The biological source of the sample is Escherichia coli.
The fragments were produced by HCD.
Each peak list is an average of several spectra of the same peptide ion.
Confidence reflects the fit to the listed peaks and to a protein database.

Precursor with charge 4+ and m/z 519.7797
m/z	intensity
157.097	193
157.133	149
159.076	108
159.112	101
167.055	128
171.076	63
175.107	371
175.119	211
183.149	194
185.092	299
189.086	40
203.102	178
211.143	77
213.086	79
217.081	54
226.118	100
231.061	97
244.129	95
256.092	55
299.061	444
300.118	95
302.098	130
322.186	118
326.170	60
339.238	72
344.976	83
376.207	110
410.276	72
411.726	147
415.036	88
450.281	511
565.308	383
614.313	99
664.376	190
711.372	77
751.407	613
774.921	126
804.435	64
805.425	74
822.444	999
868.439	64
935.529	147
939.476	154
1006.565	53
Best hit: TTDPLKALDDAIASVDKFR - 99%
Chemical formula: C91H150N24O31
Theoretical neutral mass: 2075.0899 Da
Backbone bonds with an ion: 11 of 18
Species: Escherichia coli
Residues whose order the peaks leave open: D3-L5, K6-D10
Explained peaks: y1 = 175.119 | y2 = 322.186 | y3 = 450.281 | y4 = 565.308 | y5 = 664.376 | y6 = 751.407 | y6^2 = 376.207 | y7 = 822.444 | y7^2 = 411.726 | y8 = 935.529 | y9 = 1006.565 | y14^2 = 774.921 | b2 = 203.102 | y7-18 = 804.435 | y7-17 = 805.425 | b2-18 = 185.092 | b3-18 = 300.118 | a2 = 175.107 | internal-AS = 159.076 | internal-PL-28 = 183.149 | internal-TD-28 = 189.086 | internal-PL = 211.143 | internal-DP = 213.086 | internal-TD = 217.081 | internal-DD = 231.061 | internal-DK = 244.129 | internal-DDA = 302.098 | internal-DPL = 326.170 | internal-PLK = 339.238 | internal-PLKA = 410.276